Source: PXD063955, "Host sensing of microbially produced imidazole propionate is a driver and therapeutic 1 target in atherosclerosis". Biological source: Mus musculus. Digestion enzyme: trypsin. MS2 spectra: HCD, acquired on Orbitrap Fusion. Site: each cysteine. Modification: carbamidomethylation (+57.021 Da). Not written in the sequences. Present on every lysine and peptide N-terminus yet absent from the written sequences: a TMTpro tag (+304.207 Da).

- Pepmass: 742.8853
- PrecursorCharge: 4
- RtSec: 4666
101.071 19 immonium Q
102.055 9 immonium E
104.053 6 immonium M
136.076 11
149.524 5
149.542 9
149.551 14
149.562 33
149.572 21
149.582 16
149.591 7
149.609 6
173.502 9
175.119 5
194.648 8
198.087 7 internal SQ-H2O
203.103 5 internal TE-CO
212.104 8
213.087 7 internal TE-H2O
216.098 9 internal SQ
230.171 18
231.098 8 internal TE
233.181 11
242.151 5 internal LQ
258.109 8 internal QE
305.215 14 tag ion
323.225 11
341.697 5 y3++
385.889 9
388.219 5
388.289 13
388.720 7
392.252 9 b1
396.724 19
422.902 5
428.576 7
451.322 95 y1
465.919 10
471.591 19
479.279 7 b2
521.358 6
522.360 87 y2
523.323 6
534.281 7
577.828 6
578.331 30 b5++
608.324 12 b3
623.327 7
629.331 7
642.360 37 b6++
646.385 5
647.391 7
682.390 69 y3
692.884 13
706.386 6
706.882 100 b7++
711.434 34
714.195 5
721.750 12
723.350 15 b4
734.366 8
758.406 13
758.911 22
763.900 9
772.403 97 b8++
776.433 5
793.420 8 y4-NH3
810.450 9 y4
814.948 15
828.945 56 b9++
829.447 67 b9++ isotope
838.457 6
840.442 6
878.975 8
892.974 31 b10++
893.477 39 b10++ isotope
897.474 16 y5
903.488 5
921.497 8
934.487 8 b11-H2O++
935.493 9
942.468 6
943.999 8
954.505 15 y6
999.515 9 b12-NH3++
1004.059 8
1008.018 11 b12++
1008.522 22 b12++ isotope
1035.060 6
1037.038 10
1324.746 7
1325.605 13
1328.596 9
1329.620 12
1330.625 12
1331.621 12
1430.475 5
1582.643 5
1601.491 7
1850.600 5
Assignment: SSEDKQEMLQTEGSQCAK (99%)
Molecular formula: C104[13C]21H209N27[15N]6O44S2
Calculated monoisotopic mass: 2967.5099 Da
Precursor error: +0.7 ppm
Matched intensity: 59%
Cleavages seen: 16 of 17
Protein match: V-type proton ATPase subunit H (Atp6v1h, Q8BVE3)
Residues: 58-75
Taxon: Mus musculus
Measured neutral mass: 2967.512 Da
Order not shown by the fragments: T11-E12